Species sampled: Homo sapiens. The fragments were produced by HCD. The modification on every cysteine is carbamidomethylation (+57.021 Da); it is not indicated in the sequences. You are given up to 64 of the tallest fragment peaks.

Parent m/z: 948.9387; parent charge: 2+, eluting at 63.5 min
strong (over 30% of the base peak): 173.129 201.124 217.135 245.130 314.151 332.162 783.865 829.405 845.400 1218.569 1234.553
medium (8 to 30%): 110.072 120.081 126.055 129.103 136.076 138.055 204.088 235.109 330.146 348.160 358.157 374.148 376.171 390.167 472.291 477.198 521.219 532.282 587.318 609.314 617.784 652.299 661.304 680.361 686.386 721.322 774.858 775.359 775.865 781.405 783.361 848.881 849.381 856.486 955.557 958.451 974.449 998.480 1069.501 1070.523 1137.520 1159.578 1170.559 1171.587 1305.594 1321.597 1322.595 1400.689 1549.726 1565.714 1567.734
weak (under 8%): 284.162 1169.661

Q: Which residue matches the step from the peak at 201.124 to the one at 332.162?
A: Observed 131.038, residue mass 131.040, matched to methionine (M).

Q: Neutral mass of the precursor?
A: Mass (neutral) 1895.863 Da, computed as (m/z − 1.00728) × 2.

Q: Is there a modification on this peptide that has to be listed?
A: Yes, it has oxidation on M16.

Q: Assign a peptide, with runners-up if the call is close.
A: SLMPFSPYEPLNFHAM[Oxidation]
How sure: strong
Also possible: SLM[Oxidation]PFSPYEPLNFHAM, very weak
These differ only in where the modification sits.

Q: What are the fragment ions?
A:
* 374.15 = y3 +HAM[Oxidation]
* 521.22 = y4 +F
* 845.40 = y7 +PLN
* 974.45 = y8 +E
* 1137.52 = y9 +Y
* 1234.55 = y10 +P
* 617.78 = y10++
* 1321.60 = y11 +S
* 661.30 = y11++
* 1565.71 = y13 +PF
* 783.36 = y13++
* 848.88 = y14++ +M
* 201.12 = b2 +SL
* 332.16 = b3 +M
* 781.41 = y7-CH4SO
* 1170.56 = y10-CH4SO
* 652.30 = y11-H2O++
* 774.86 = y13-NH3++
* 314.15 = b3-H2O
* 173.13 = a2
* 217.14 = int. PF-CO
* 235.11 = int. FS
* 245.13 = int. PF
* 330.15 = int. SPY-H2O
* 348.16 = int. SPY
* 376.17 = int. MPF
* 390.17 = int. PYE
* 477.20 = int. SPYE
* 609.31 = int. PLNFH
* 721.32 = int. PFSPYE
* 110.07 = imm(H)
* 120.08 = imm(F)
* 136.08 = imm(Y)
* 775.36 = y13-NH3++ iso1
* 775.87 = y13-NH3++ iso2
* 783.87 = y13++ iso1
* 849.38 = y14++ iso1
* 1322.60 = y11 iso1

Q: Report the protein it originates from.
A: Clusterin (CLU, P10909), residues 228 to 243.

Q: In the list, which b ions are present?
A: b2 and b3.

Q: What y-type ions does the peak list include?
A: y3, y4, y7, y8, y9, y10, y11, y13 and y14.

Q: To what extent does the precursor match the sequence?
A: The m/z should be 948.9366 in theory, so the error is +2.2 ppm.